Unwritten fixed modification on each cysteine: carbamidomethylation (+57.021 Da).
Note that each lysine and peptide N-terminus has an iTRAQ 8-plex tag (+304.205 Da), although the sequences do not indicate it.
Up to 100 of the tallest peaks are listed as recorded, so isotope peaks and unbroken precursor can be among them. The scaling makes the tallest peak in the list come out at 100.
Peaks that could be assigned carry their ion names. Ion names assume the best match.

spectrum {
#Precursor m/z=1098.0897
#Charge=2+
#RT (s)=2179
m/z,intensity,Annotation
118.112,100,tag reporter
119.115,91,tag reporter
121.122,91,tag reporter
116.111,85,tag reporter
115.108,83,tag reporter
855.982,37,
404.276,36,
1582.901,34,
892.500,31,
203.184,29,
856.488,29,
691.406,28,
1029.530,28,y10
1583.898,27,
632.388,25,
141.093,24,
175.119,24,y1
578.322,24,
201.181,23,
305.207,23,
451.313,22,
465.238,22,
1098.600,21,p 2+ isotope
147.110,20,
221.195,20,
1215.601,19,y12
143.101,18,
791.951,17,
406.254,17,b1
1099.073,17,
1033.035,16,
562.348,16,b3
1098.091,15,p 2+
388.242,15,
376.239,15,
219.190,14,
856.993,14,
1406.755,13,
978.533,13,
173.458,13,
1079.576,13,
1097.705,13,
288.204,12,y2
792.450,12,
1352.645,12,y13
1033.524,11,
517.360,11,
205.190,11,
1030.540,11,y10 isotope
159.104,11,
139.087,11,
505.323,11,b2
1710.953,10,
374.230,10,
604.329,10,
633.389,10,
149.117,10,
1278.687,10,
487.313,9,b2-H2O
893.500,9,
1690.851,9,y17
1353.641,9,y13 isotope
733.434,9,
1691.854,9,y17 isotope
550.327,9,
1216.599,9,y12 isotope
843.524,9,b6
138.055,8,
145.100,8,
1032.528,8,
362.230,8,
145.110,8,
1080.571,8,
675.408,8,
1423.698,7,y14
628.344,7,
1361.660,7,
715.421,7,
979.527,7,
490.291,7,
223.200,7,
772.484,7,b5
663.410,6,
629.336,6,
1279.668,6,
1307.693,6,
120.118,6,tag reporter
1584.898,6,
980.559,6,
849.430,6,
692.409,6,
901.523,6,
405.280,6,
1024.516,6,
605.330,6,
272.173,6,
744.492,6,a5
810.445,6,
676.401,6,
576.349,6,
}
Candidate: TVGPIAHGEPSASQAAELR, 99%
Mods: only the fixed ones | Chemical formula: C87[13C]7H155N28[15N]O31 | Theoretical neutral mass: 2194.1649 Da | Precursor error: -0.0 ppm | Cleavages seen: 9 of 18 | Residues the ladder does not order: P4-I5, G8-E9, P10-E17

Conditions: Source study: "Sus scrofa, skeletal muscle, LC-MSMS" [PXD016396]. The origin of the sample is Sus scrofa domesticus. Sample conditions: run type: fraction series; strain: Duroc x Landrace x Large White crossbred; material: longissimus dorsi skeletal muscle; multiplexed diets: control (1.31% lysine), lysine deficiency (0.83% lysine), lysine rescue, pooled reference; fraction: 12. The digesting enzyme was trypsin. Mass spectrometer Orbitrap Fusion, fragmentation HCD.